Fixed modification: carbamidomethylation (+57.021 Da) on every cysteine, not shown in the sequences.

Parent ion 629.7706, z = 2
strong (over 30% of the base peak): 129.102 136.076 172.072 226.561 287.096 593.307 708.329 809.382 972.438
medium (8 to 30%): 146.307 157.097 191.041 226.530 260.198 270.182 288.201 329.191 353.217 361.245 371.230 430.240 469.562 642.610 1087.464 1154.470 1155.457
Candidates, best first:
- NGDYTDYTGPR (99%)
PTMs: none
Chemical formula: C53H75N15O21
Theoretical neutral mass: 1257.5262 Da
Precursor error: +0.4 ppm
Bond coverage: 7 of 10
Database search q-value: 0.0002
Order taken from the database: N1-G2, G9-R11
Annotation:
- y(7), 809.382
- imm. Y, 136.076
- y(8), 972.438
- y(5), 593.307
- b(2), 172.072
- y(6), 708.329
- b(3), 287.096
- y(4), 430.240
- y(9), 1087.464
- y(3), 329.191

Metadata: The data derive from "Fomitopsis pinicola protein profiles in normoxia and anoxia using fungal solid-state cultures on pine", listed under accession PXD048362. The specimen is from Fomitopsis pinicola. Enzyme used for proteolysis: trypsin. Mass spectrometer: Orbitrap Exploris 480.